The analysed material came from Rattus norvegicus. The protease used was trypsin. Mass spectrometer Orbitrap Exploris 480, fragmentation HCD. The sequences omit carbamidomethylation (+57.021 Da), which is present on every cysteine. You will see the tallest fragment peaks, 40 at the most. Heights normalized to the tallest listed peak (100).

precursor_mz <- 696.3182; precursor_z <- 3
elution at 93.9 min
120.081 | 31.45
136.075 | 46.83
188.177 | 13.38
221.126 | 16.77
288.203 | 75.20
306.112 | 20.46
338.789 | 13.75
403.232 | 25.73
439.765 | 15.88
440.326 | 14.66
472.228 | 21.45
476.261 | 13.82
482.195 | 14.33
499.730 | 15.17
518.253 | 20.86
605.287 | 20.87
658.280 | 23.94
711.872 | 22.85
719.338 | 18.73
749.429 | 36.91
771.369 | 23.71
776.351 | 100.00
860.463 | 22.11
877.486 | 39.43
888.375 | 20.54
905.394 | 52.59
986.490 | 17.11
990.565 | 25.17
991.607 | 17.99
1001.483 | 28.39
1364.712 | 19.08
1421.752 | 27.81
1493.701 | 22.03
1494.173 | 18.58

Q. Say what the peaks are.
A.
- y2, 288.203
- y3, 403.232
- y4, 518.253
- y5, 605.287
- y6, 719.338
- y7, 776.351
- y8, 905.394
- b6, 658.280
- b7, 771.369
- y8-NH3, 888.375
- b9-H2O, 1001.483
- imm. F, 120.081
- imm. Y, 136.075

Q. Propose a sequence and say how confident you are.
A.
1. SPTDWALFTYEGNSN[Deamidated]DIR | 98%